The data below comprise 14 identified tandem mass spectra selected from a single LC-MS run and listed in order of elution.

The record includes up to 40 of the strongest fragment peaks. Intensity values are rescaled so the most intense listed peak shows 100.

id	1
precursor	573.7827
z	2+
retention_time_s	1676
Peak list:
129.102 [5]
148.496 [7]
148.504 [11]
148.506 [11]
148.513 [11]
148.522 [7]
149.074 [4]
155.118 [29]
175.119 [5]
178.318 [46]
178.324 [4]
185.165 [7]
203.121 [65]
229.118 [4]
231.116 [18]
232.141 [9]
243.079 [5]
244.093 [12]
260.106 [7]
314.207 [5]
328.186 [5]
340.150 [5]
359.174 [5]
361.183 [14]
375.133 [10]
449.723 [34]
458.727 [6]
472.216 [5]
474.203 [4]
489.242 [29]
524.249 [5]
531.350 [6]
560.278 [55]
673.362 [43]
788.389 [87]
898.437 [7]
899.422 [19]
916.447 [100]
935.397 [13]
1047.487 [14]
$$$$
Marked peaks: 175.119 = y(1) +R; 232.141 = y(2) +G; 361.183 = y(3) +E; 489.242 = y(4) +Q; 560.278 = y(5) +A; 673.362 = y(6) +L; 788.389 = y(7) +D; 916.447 = y(8) +Q; 458.727 = y(8)++; 1047.487 = y(9) +M; 524.249 = y(9)++; 231.116 = b(2) +VM; 359.174 = b(3) +Q; 474.203 = b(4) +D; 472.216 = y(4)-NH3; 898.437 = y(8)-H2O; 899.422 = y(8)-NH3; 449.723 = y(8)-H2O++; 203.121 = a(2); 229.118 = int. DL; 244.093 = int. QD; 260.106 = int. MQ; 375.133 = int. MQD
Best match: VMQDLAQEGR (near certain)
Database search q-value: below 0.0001

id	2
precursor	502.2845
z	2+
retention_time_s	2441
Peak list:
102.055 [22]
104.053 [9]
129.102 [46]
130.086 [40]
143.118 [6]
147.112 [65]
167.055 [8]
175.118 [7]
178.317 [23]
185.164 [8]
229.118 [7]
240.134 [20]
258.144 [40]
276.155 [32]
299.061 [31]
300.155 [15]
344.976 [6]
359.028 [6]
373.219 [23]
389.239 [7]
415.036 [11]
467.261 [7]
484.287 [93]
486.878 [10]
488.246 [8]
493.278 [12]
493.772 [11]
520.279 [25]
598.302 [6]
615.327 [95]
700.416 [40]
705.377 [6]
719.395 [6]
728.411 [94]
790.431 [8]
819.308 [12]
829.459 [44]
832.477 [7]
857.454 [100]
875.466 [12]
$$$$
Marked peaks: 147.112 = y(1) +K; 276.155 = y(2) +E; 389.239 = y(3) +L; 520.279 = y(4) +M; 484.287 = b(4); 615.327 = b(5) +M; 728.411 = b(6) +L; 857.454 = b(7) +E; 129.102 = y(1)-H2O; 130.086 = y(1)-NH3; 258.144 = y(2)-H2O; 467.261 = b(4)-NH3; 598.302 = b(5)-NH3; 700.416 = a(6); 829.459 = a(7); 493.278 = precursor-H2O++; 493.772 = precursor-NH3++; 229.118 = int. LD; 102.055 = immonium E; 104.053 = immonium M
Best match: RVLDMLEK (near certain)
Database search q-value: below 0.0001

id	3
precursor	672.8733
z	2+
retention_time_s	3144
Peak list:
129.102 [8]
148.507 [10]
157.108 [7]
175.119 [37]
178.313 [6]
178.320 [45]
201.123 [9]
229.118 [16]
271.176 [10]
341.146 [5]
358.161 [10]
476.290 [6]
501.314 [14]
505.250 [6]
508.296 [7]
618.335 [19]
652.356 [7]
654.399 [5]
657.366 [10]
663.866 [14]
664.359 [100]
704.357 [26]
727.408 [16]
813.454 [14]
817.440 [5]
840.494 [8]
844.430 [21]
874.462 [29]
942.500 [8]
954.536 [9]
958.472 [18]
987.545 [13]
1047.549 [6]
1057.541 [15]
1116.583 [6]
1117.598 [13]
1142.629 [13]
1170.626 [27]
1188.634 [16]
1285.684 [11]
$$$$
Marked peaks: 175.119 = y(1) +R; 501.314 = y(4) +NVL; 727.408 = y(6) +PE; 840.494 = y(7) +L; 954.536 = y(8) +N; 1117.598 = y(9) +Y; 1188.634 = y(10) +A; 505.250 = b(4); 618.335 = b(5) +L; 844.430 = b(7) +PE; 958.472 = b(8) +N; 1057.541 = b(9) +V; 1170.626 = b(10) +L; 157.108 = y(1)-H2O; 271.176 = y(2)-NH3; 1142.629 = a(10); 663.866 = precursor-H2O++; 664.359 = precursor-NH3++; 341.146 = int. PEN
Best match: RAYNLPENVLR (near certain)
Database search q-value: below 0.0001

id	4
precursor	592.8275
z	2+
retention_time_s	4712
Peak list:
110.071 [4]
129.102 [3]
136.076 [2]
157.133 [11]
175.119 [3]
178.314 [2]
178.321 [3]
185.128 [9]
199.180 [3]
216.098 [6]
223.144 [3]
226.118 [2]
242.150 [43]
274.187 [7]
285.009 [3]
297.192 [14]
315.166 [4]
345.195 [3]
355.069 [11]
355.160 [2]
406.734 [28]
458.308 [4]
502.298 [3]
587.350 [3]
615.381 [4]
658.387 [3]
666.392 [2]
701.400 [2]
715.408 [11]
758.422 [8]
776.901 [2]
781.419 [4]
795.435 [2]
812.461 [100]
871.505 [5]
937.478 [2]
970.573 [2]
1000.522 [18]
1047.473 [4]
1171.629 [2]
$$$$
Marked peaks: 175.119 = y(1) +R; 274.187 = y(2) +V; 458.308 = y(4) +AL; 587.350 = y(5) +E; 658.387 = y(6) +A; 715.408 = y(7) +G; 812.461 = y(8) +P; 406.734 = y(8)++; 1000.522 = y(10) +GM; 185.128 = b(2) +AL; 242.150 = b(3) +G; 795.435 = y(8)-NH3; 157.133 = a(2); 226.118 = int. PGA; 355.160 = int. PGAE
Best match: ALGMPGAEALVR (near certain)
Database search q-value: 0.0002
Another precursor seems to contribute: TNVLGPILC[+57.0215]AK (2+, m/z 593.34): 216.098 = b(2); 315.166 = b(3); 701.400 = y(6); 758.422 = y(7); 871.505 = y(8); 970.573 = y(9)

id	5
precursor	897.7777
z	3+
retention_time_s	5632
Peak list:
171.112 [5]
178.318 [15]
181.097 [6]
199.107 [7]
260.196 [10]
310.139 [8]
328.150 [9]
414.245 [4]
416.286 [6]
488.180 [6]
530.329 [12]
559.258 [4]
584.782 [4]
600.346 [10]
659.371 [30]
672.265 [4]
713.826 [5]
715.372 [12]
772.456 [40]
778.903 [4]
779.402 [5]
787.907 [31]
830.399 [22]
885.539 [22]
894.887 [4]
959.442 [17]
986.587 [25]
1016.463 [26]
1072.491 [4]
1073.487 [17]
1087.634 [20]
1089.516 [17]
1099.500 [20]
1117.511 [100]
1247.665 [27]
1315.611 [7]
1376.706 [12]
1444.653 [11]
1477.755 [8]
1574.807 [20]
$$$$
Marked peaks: 260.196 = y(2) +LK; 416.286 = y(4) +GV; 530.329 = y(5) +N; 659.371 = y(6) +E; 772.456 = y(7) +I; 885.539 = y(8) +L; 986.587 = y(9) +T; 1087.634 = y(10) +T; 1247.665 = y(11) +C[+57.0215]; 1376.706 = y(12) +E; 1477.755 = y(13) +T; 1574.807 = y(14) +P; 787.907 = y(14)++; 414.245 = b(4); 600.346 = b(6) +SV; 715.372 = b(7) +D; 830.399 = b(8) +D; 959.442 = b(9) +E; 1016.463 = b(10) +G; 1117.511 = b(11) +T; 559.258 = b(11)++; 1315.611 = b(13) +PT; 1444.653 = b(14) +E; 778.903 = y(14)-H2O++; 1099.500 = b(11)-H2O; 713.826 = b(14)-H2O++; 894.887 = b(17)-H2O++; 1072.491 = b(20)-H2O++; 1089.516 = a(11); 171.112 = int. TP-CO; 181.097 = int. TP-H2O; 199.107 = int. TP; 310.139 = int. PTE-H2O; 328.150 = int. PTE; 488.180 = int. PTEC[+57.0215]; 779.402 = y(14)-H2O++ isotope
Best match: RGSLSVDDEGTPTEC[+57.0215]TTLIENGVLK (near certain)
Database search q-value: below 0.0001

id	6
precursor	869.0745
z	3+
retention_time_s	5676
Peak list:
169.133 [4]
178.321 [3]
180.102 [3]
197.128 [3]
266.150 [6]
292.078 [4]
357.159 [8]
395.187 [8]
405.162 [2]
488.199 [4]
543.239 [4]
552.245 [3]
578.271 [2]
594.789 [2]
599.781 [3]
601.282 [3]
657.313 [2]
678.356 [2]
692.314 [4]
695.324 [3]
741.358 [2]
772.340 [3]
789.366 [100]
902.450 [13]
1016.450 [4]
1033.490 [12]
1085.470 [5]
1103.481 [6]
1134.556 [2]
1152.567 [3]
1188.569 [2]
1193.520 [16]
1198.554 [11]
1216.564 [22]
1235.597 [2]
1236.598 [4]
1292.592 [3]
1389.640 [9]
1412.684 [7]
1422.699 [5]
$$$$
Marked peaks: 578.271 = y(5); 692.314 = y(6) +N; 789.366 = y(7) +P; 395.187 = y(7)++; 902.450 = y(8) +I; 1033.490 = y(9) +M; 1193.520 = y(10) +C[+57.0215]; 1292.592 = y(11) +V; 1389.640 = y(12) +P; 695.324 = y(12)++; 1016.450 = b(9); 1103.481 = b(10) +S; 552.245 = b(10)++; 1216.564 = b(11) +L; 657.313 = b(12)++ +P; 1412.684 = b(13) +V; 772.340 = y(7)-NH3; 197.128 = b(2)-CH4SO; 1085.470 = b(10)-H2O; 543.239 = b(10)-H2O++; 1152.567 = b(11)-CH4SO; 1198.554 = b(11)-H2O; 599.781 = b(11)-H2O++; 1188.569 = a(11); 292.078 = int. C[+57.0215]M; 357.159 = int. PVC[+57.0215]; 405.162 = int. C[+57.0215]MI; 488.199 = int. PVC[+57.0215]M; 601.282 = int. PVC[+57.0215]MI
Best match: IM[+15.9949]DYPTHAASLPVC[+57.0215]MIPNC[+57.0215]AATR (very likely)
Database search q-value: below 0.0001

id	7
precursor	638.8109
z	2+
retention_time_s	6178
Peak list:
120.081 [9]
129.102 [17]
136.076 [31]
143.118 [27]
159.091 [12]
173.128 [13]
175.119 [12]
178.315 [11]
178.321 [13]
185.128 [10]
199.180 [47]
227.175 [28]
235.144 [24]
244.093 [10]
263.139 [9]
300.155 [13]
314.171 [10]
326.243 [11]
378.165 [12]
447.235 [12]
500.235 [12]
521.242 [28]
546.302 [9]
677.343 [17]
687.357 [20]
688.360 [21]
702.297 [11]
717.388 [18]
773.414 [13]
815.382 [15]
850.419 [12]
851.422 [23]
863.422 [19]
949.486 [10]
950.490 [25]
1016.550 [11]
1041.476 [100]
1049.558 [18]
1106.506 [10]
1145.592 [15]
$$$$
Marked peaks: 447.235 = y(3) +NWK; 546.302 = y(4) +V; 677.343 = y(5) +M; 863.422 = y(6) +W; 1106.506 = y(8) +NE; 129.102 = y(1)-H2O; 143.118 = a(2); 159.091 = immonium W
Best match: GINEWMVNWK (very likely)
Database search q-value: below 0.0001

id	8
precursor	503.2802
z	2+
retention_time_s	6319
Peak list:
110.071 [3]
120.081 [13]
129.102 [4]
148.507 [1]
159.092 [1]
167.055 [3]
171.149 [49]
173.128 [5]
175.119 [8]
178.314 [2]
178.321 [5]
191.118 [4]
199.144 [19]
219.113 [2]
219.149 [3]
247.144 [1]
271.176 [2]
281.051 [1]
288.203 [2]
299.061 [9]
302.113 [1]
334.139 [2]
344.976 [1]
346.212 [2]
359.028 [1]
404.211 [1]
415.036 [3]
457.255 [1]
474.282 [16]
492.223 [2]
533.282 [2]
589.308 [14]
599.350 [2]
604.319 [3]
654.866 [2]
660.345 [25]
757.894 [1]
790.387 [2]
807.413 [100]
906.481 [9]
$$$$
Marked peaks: 175.119 = y(1) +R; 288.203 = y(2) +L; 474.282 = y(3) +W; 589.308 = y(4) +D; 660.345 = y(5) +A; 807.413 = y(6) +F; 404.211 = y(6)++; 906.481 = y(7) +V; 199.144 = b(2) +VV; 346.212 = b(3) +F; 271.176 = y(2)-NH3; 457.255 = y(3)-NH3; 790.387 = y(6)-NH3; 171.149 = a(2); 191.118 = int. FA-CO; 219.113 = int. FA; 219.149 = int. VF-CO; 247.144 = int. VF; 302.113 = int. DW; 334.139 = int. FAD; 120.081 = immonium F; 159.092 = immonium W
Best match: VVFADWLR (near certain)
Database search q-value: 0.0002

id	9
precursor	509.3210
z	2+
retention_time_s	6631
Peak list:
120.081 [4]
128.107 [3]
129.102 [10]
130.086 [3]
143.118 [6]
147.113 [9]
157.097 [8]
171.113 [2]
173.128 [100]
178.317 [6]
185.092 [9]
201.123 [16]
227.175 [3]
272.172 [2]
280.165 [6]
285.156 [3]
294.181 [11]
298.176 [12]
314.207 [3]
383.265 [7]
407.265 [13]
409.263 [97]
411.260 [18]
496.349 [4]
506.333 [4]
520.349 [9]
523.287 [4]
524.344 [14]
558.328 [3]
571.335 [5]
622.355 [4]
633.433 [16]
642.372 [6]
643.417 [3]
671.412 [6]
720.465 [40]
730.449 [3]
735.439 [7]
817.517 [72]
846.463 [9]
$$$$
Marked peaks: 147.113 = y(1) +K; 294.181 = y(2) +F; 407.265 = y(3) +L; 520.349 = y(4) +I; 633.433 = y(5) +L; 720.465 = y(6) +S; 817.517 = y(7) +P; 409.263 = y(7)++; 201.123 = b(2) +SI; 298.176 = b(3) +P; 129.102 = y(1)-H2O; 130.086 = y(1)-NH3; 280.165 = b(3)-H2O; 173.128 = a(2); 157.097 = int. PS-CO; 185.092 = int. PS; 227.175 = int. LI; 314.207 = int. SLI; 411.260 = int. IPSL; 524.344 = int. PSLIL; 671.412 = int. PSLILF; 120.081 = immonium F
Best match: SIPSLILFK (near certain)
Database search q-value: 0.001

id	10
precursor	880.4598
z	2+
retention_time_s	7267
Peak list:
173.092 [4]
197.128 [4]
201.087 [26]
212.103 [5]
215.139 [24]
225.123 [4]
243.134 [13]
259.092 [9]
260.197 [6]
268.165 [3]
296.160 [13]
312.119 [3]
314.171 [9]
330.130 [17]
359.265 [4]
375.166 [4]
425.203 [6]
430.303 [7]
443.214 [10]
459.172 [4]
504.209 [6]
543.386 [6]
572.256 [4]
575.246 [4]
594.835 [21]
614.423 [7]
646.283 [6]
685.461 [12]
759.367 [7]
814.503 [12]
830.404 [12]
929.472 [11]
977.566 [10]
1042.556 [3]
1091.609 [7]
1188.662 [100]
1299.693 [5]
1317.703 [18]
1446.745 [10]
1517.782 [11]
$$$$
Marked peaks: 260.197 = y(2) +LK; 359.265 = y(3) +V; 430.303 = y(4) +A; 543.386 = y(5) +L; 614.423 = y(6) +A; 685.461 = y(7) +A; 814.503 = y(8) +E; 977.566 = y(9) +Y; 1091.609 = y(10) +N; 1188.662 = y(11) +P; 594.835 = y(11)++; 1317.703 = y(12) +E; 1446.745 = y(13) +E; 1517.782 = y(14) +A; 243.134 = b(2) +EI; 314.171 = b(3) +A; 443.214 = b(4) +E; 572.256 = b(5) +E; 1299.693 = y(12)-H2O; 225.123 = b(2)-H2O; 296.160 = b(3)-H2O; 425.203 = b(4)-H2O; 215.139 = a(2); 173.092 = int. AE-CO; 201.087 = int. AE; 212.103 = int. PN; 259.092 = int. EE; 312.119 = int. AEE-H2O; 330.130 = int. AEE; 375.166 = int. PNY; 504.209 = int. EPNY; 575.246 = int. PNYEA; 646.283 = int. PNYEAA
Best match: EIAEEPNYEAALAVLK (near certain)
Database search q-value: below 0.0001

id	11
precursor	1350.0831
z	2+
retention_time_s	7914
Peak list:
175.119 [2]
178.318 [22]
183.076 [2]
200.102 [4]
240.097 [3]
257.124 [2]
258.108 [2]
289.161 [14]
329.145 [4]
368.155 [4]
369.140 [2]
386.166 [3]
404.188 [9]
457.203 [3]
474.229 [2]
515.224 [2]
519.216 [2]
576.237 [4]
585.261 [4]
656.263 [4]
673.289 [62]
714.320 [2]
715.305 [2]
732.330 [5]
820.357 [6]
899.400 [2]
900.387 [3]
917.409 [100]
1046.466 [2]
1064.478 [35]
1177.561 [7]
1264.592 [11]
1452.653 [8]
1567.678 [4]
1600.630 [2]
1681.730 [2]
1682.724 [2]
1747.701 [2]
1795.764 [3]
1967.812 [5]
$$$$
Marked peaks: 175.119 = y(1) +R; 289.161 = y(2) +N; 404.188 = y(3) +D; 519.216 = y(4) +D; 576.237 = y(5) +G; 673.289 = y(6) +P; 820.357 = y(7) +F; 917.409 = y(8) +P; 1064.478 = y(9) +F; 1177.561 = y(10) +L; 1264.592 = y(11) +S; 1452.653 = y(13) +GM; 1567.678 = y(14) +D; 1681.730 = y(15) +N; 1795.764 = y(16) +N; 1967.812 = y(18) +GD; 200.102 = b(2) +AQ; 329.145 = b(3) +E; 457.203 = b(4) +Q; 585.261 = b(5) +Q; 732.330 = b(6) +F; 656.263 = y(6)-NH3; 899.400 = y(8)-H2O; 900.387 = y(8)-NH3; 1046.466 = y(9)-H2O; 183.076 = b(2)-NH3; 714.320 = b(6)-H2O; 715.305 = b(6)-NH3; 240.097 = int. QE-H2O; 257.124 = int. QQ; 258.108 = int. QE; 368.155 = int. QEQ-H2O; 386.166 = int. QEQ; 1682.724 = y(15) isotope
Best match: AQEQQFGDNNDGMSLFPFPGDDNR (very likely)
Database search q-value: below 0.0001

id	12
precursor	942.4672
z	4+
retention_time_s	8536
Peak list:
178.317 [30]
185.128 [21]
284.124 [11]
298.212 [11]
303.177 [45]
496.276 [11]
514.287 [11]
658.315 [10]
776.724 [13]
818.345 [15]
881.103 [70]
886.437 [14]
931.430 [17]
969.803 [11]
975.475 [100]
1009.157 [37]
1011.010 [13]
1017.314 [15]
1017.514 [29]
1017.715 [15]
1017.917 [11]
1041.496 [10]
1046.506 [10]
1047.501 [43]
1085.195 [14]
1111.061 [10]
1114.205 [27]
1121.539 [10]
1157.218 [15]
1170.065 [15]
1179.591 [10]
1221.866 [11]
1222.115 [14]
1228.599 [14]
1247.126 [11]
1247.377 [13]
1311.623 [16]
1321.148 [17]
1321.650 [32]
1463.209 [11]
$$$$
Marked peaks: 303.177 = y(2) +QR; 1179.591 = y(20)++; 1321.148 = y(23)++ +PAD; 881.103 = y(23)+++; 975.475 = y(26)+++ +PAD; 1009.157 = y(27)+++ +T; 1047.501 = y(28)+++ +D; 1085.195 = y(29)+++ +L; 1114.205 = y(30)+++ +S; 1157.218 = y(31)+++ +E; 185.128 = b(2) +IA; 298.212 = b(3) +I; 514.287 = b(5) +ES; 1228.599 = y(21)-NH3++; 496.276 = b(5)-H2O; 284.124 = int. PAD; 1321.650 = y(23)++ isotope
Best match: IAIESLDTPADPADAASVEEERTWLVNAIDRDQR (very likely)
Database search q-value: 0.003

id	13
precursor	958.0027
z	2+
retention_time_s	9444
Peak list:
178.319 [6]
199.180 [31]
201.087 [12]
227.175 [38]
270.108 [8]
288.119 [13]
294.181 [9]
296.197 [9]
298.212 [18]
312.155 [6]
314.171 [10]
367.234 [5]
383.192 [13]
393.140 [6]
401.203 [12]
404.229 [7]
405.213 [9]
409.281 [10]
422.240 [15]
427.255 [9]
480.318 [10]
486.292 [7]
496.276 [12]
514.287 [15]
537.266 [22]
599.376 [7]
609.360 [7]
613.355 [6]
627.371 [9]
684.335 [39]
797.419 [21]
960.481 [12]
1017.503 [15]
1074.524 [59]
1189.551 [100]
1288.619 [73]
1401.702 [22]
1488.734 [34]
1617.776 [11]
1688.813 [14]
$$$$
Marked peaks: 294.181 = y(2) +FK; 422.240 = y(3) +Q; 537.266 = y(4) +D; 684.335 = y(5) +F; 797.419 = y(6) +I; 960.481 = y(7) +Y; 1017.503 = y(8) +G; 1074.524 = y(9) +G; 1189.551 = y(10) +D; 1288.619 = y(11) +V; 1401.702 = y(12) +L; 1488.734 = y(13) +S; 1617.776 = y(14) +E; 1688.813 = y(15) +A; 227.175 = b(2) +LL; 298.212 = b(3) +A; 427.255 = b(4) +E; 514.287 = b(5) +S; 627.371 = b(6) +L; 404.229 = y(3)-H2O; 405.213 = y(3)-NH3; 496.276 = b(5)-H2O; 609.360 = b(6)-H2O; 199.180 = a(2); 486.292 = a(5); 599.376 = a(6); 201.087 = int. AE; 270.108 = int. AES-H2O; 288.119 = int. AES; 314.171 = int. LAE; 393.140 = int. DGGY; 401.203 = int. LAES
Best match: LLAESLVDGGYIFDQFK (very likely)
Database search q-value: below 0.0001

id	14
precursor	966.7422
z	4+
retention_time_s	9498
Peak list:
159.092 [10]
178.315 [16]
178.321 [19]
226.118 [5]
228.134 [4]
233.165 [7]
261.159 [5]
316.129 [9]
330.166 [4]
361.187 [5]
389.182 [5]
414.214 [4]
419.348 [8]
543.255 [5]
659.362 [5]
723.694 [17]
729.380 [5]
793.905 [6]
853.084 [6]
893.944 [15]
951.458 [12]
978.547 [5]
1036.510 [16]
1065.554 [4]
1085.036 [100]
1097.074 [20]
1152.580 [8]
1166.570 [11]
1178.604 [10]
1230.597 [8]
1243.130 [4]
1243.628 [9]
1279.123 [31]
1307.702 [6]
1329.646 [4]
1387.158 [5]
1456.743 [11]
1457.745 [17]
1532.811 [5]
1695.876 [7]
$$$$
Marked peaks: 659.362 = y(5); 1457.745 = y(12); 729.380 = y(12)++; 793.905 = y(13)++ +E; 893.944 = y(15)++ +AE; 951.458 = y(16)++ +D; 1036.510 = y(18)++ +GI; 1085.036 = y(19)++ +P; 723.694 = y(19)+++; 1166.570 = y(20)++ +Y; 1230.597 = y(22)++ +GA; 1279.123 = y(23)++ +P; 853.084 = y(23)+++; 1329.646 = y(24)++ +T; 1387.158 = y(25)++ +D; 978.547 = b(8); 1307.702 = b(11) +IDT; 1532.811 = b(14) +PGA; 1695.876 = b(15) +Y; 226.118 = int. PGA; 228.134 = int. NL; 233.165 = int. FI-CO; 261.159 = int. FI; 330.166 = int. IDT; 389.182 = int. PGAY; 414.214 = int. WNL; 543.255 = int. PGAYPG; 159.092 = immonium W
Best match: FKMPILTFIDTPGAYPGIDAEERNQSEAIAWNLR (very likely)
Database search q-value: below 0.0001

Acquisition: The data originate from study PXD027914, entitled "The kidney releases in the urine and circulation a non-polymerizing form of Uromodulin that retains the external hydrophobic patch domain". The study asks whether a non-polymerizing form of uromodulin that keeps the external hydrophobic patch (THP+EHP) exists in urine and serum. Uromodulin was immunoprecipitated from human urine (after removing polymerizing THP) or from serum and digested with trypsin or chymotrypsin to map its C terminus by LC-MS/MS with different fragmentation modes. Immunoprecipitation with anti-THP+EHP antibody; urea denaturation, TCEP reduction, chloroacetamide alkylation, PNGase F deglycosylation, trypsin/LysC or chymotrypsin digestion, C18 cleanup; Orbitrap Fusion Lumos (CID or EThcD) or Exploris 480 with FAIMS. Sample details: organism: Homo sapiens; method: Orbitrap Fusion Lumos, trypsin digest, EThcD. Proteins were cut into peptides with trypsin. Peptide fragmentation: HCD.